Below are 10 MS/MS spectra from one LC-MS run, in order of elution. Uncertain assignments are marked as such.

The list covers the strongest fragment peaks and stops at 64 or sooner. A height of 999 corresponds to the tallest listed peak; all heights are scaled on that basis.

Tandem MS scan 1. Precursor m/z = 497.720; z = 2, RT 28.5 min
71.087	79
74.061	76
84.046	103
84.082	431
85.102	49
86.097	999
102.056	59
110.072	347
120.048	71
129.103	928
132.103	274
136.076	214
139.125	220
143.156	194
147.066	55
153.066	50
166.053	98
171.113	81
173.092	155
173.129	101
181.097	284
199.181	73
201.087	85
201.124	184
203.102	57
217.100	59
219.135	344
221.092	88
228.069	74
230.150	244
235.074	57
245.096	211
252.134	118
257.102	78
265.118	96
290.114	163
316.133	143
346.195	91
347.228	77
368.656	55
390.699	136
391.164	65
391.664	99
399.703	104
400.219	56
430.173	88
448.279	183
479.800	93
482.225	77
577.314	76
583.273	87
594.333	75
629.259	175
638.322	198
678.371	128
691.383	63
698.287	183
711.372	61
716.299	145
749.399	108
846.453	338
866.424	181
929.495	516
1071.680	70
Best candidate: YEHAQSM[+15.9949]I (confidence 0.70)
Identified fragments: imm(E-H2O) (84.05); imm(L/I) (86.10); imm(E) (102.06); imm(H) (110.07); y1 (132.10); imm(Y) (136.08); a2 (265.12); b3 (430.17); b5 (629.26); y6-CH4SO (638.32); b6-H2O (698.29); b6 (716.30)

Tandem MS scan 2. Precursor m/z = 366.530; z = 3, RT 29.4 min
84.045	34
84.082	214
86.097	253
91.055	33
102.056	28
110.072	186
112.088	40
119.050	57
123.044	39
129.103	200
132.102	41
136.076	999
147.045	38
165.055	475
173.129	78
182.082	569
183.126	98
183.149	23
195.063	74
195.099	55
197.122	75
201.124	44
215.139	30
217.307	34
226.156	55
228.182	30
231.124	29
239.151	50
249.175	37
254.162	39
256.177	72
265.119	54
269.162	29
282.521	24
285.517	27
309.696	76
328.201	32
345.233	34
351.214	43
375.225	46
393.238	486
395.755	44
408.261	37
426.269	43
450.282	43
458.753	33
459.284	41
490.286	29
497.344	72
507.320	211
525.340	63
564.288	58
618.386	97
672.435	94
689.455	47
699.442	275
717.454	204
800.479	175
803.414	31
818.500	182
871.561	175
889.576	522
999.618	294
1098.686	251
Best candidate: no peptide assigned

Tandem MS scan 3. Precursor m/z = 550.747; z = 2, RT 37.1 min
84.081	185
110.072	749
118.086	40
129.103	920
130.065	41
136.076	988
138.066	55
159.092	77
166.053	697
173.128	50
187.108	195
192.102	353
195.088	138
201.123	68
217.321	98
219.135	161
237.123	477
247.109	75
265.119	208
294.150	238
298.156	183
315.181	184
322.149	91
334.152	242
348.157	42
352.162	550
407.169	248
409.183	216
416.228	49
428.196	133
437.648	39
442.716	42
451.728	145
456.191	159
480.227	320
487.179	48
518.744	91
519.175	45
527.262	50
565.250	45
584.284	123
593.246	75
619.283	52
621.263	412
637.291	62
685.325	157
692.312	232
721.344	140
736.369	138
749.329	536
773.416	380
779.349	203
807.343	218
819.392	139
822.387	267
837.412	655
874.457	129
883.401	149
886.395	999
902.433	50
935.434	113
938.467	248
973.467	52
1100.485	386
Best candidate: unidentified
Seems to contain ions of: YTTDRVM[+15.9949]TV [z=2] - y1 (118.09); y2 (219.14); b2 (265.12); b5 (637.29); y6 (736.37); y7 (837.41); b7 (883.40); y8 (938.47)

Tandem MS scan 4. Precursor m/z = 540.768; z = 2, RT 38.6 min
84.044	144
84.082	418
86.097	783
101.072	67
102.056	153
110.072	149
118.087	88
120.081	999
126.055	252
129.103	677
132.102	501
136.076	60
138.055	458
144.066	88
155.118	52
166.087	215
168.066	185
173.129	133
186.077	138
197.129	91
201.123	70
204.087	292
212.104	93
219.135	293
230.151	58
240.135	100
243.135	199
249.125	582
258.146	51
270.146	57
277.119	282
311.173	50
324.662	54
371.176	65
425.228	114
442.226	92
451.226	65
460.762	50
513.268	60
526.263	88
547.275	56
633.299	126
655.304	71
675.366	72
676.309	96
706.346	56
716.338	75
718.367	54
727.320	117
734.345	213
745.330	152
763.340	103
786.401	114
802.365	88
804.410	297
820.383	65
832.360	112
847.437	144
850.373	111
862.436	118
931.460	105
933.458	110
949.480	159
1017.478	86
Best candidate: FEEKQGTEI (confidence 0.95)
Formula: C47H73N11O18
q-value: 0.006
Protein match: Nucleolin (NCL, P19338)
Location: 446-454
Taxon: Homo sapiens
Identified fragments: imm(E-H2O) (84.04); imm(K-NH3) (84.08); imm(L/I) (86.10); imm(Q) (101.07); imm(E) (102.06); imm(F) (120.08); y1 (132.10); y2-H2O (243.14); a2 (249.13); b2 (277.12); y5 (547.28); y6 (675.37); y7-H2O (786.40); b7-H2O (802.37); y7 (804.41); b7 (820.38); y8 (933.46)

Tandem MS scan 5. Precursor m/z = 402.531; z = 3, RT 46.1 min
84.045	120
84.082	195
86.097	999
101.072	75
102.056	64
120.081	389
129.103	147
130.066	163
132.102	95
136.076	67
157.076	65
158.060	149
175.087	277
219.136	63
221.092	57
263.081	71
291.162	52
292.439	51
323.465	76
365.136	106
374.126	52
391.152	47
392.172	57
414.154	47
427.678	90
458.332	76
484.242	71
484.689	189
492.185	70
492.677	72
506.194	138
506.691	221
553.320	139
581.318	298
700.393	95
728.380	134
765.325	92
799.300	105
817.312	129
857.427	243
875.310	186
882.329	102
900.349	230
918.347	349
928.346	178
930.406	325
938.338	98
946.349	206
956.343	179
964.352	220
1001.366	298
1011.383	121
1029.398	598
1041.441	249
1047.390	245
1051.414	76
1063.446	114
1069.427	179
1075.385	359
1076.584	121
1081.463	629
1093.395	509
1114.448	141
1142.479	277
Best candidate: no confident match

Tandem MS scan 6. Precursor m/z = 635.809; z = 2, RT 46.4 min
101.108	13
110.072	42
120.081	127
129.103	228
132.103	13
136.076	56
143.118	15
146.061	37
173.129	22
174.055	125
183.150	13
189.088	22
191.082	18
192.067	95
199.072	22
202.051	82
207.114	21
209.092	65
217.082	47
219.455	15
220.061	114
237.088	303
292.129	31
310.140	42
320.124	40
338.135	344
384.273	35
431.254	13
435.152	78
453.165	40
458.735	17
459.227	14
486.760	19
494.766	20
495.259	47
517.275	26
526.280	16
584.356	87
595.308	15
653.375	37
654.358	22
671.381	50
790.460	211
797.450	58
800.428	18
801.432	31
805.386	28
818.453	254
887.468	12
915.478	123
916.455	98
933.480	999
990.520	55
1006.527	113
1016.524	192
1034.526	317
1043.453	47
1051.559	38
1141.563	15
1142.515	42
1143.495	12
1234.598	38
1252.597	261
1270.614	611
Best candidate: unknown

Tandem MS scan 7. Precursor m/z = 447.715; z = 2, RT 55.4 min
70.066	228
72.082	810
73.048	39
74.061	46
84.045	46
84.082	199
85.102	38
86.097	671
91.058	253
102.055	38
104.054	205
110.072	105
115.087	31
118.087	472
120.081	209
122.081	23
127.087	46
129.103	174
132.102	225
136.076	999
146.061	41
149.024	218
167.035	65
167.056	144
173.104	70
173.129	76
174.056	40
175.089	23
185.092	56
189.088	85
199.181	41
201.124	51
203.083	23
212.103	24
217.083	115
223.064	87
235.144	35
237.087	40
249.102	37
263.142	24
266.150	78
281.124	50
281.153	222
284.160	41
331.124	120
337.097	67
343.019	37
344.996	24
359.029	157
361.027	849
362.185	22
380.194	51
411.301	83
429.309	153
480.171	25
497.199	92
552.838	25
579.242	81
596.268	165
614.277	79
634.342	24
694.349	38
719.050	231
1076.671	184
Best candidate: SENPSVYV (confidence 0.60)
Identified fragments: imm(P) (70.07); imm(V) (72.08); imm(E-H2O) (84.05); imm(E) (102.06); y1 (118.09); imm(Y) (136.08); a2 (189.09); b2 (217.08); y2-H2O (263.14); int PSV-H2O (266.15); y2 (281.15); int PSV (284.16); b3 (331.12); b5-H2O (497.20); b6-H2O (596.27); b6 (614.28)

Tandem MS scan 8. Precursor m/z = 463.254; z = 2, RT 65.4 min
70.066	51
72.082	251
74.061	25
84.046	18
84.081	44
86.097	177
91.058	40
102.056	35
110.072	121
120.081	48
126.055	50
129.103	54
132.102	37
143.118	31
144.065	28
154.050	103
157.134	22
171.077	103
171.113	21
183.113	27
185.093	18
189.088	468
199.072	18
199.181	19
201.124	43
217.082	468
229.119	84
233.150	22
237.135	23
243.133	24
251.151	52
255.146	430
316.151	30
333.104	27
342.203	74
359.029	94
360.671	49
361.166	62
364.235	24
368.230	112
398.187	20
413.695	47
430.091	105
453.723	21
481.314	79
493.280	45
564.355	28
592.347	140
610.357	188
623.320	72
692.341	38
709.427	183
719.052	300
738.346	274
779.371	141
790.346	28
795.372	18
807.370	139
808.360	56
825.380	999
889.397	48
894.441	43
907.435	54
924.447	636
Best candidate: SEVEIIHV (confidence 0.95)
Formula: C41H68N10O14
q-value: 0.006
Protein match: Dipeptidyl peptidase 8 (DPP8, Q6V1X1)
Location: 309-316
Taxon: Homo sapiens
Identified fragments: imm(V) (72.08); imm(E-H2O) (84.05); imm(L/I) (86.10); imm(E) (102.06); imm(H) (110.07); a2 (189.09); b2-H2O (199.07); b2 (217.08); y2-H2O (237.14); y2 (255.15); b3 (316.15); int VEI (342.20); int IIH (364.24); y3 (368.23); y4 (481.31); int EIIH (493.28); y5-H2O (592.35); y5 (610.36); y6 (709.43)

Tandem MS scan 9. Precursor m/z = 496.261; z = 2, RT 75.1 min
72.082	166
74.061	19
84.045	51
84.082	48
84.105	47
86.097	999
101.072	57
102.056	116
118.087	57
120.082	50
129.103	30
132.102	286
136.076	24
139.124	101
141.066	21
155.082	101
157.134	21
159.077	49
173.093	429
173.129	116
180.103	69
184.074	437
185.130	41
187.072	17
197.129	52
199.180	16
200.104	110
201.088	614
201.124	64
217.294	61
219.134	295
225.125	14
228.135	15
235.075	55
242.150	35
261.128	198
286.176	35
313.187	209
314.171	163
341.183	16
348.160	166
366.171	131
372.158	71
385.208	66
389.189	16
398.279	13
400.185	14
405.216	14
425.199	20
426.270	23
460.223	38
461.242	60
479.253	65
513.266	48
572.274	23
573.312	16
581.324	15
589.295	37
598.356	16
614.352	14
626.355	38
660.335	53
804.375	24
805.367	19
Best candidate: AEIAQLM[+15.9949]SL (confidence 0.98)
Formula: C42H74N10O15S
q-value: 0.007
Identified fragments: imm(E-H2O) (84.05); imm(L/I) (86.10); imm(Q) (101.07); imm(E) (102.06); y1 (132.10); int IA-CO (157.13); a2 (173.09); int IA (185.13); int AQ (200.10); b2 (201.09); y2-H2O (201.12); y2 (219.13); int M[+15.9949]S (235.08); int QL (242.15); int LM[+15.9949] (261.13); a3 (286.18); int IAQ (313.19); b3 (314.17); y3-H2O (348.16); y3 (366.17); b4 (385.21); int IAQL (426.27); int AQLM[+15.9949] (460.22); y4-H2O (461.24); y4 (479.25); b5 (513.27); y5-H2O (589.30); a6 (598.36); y6-CH4SO (614.35); b6 (626.36); y6-H2O (660.34)

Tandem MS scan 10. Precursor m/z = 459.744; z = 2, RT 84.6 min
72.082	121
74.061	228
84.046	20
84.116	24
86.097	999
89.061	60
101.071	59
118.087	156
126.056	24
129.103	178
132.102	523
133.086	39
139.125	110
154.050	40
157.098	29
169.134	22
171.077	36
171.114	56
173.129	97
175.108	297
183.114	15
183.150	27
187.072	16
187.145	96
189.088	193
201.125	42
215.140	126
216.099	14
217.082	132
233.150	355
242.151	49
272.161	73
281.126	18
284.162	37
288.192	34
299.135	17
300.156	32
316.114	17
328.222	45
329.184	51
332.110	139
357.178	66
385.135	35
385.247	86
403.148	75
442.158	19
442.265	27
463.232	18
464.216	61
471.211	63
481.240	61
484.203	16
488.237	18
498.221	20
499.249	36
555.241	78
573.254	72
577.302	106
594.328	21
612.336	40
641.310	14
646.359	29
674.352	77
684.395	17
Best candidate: SEDALGLTI (confidence 0.98)
Formula: C39H67N9O16
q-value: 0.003
Protein match: PDZ domain-containing protein GIPC1 (GIPC1, O14908)
Location: 139-147
Taxon: Homo sapiens
Identified fragments: imm(T) (74.06); imm(E-H2O) (84.05); imm(L/I) (86.10); y1 (132.10); int LG (171.11); int DA (187.07); a2 (189.09); y2-H2O (215.14); b2 (217.08); y2 (233.15); int ALG (242.15); int GLT (272.16); int DAL (300.16); int EDA (316.11); y3-H2O (328.22); b3 (332.11); int DALG (357.18); b4-H2O (385.14); y4-H2O (385.25); b4 (403.15); b5-H2O (498.22); b6-H2O (555.24); b6 (573.25); y7-H2O (684.40)

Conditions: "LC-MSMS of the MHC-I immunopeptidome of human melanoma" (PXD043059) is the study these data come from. Sampled organism(s): Homo sapiens. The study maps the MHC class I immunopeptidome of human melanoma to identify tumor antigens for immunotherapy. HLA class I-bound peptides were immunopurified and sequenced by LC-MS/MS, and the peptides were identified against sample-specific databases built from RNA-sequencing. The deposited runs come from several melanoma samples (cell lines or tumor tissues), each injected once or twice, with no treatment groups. The sample: extract: MHC class I immunoprecipitated peptides. Protease digestion: not performed. Tandem mass spectra were obtained on orbitrap.